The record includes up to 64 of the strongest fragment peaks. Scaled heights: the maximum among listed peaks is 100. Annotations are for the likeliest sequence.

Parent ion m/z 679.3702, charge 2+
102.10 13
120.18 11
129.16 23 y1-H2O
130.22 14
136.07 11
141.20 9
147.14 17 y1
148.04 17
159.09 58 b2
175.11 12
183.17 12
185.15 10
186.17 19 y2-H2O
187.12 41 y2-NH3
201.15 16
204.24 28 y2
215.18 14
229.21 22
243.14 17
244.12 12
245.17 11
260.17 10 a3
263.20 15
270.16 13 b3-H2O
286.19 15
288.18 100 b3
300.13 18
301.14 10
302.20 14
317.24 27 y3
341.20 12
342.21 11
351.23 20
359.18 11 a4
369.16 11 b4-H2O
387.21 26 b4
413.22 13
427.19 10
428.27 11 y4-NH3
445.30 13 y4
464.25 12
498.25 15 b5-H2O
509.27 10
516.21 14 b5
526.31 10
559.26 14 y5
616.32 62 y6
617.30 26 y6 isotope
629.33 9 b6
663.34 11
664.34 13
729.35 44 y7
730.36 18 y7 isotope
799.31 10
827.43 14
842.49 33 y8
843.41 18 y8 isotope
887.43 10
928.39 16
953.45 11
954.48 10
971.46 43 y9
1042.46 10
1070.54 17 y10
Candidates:
- TGEVQ[Deamidated]LLGNQIGK (confidence 99%)
Mods: deamidation on Q5; Molecular formula: C58H100N16O21; Calculated mass: 1356.7249 Da; Error: +0.7 ppm; Source protein: Uncharacterized protein (SPN3US_0054, G5DEE7); Protein positions: 268-280; Precursor neutral mass: 1356.726 Da

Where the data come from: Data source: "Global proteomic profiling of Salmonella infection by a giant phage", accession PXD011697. The analysed material came from Salmonella phage SPN3US. Protein digestion was performed with trypsin. Instrument = Orbitrap Fusion Lumos. Fragment m/z values are accurate only to about 0.5.